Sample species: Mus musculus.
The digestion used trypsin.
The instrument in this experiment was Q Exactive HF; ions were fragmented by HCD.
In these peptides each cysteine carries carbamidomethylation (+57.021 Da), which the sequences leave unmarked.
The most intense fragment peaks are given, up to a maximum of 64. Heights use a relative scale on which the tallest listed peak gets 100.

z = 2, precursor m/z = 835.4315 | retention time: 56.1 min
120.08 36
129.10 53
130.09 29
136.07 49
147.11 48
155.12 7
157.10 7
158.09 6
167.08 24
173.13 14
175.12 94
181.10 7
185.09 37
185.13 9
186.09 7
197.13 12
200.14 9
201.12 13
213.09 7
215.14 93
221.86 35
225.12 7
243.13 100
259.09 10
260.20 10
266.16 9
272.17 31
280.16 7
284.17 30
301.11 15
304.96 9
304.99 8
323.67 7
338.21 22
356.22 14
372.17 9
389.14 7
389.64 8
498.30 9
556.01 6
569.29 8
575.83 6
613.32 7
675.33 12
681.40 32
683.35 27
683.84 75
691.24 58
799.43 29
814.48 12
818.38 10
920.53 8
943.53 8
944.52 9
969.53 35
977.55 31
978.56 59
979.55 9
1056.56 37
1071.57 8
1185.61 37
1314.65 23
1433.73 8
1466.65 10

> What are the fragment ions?
  243.13 b2
  215.14 a2
  129.10 y1-H2O
  147.11 y1
  1185.61 y11
  1056.56 y10
  969.53 y9
  284.17 y2
  799.43 y7
  130.09 y1-NH3
  1314.65 y12
  338.21 b3-H2O
  356.22 b3
  372.17 internal LEE
  266.16 y2-H2O
  498.30 y4
  613.32 y5
  225.12 b2-H2O

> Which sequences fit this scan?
{"ELLEESGLSVDTLHK": "confident, 99%"}

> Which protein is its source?
Oxidized purine nucleoside triphosphate hydrolase (Nudt1, P53368), residues 52 to 66.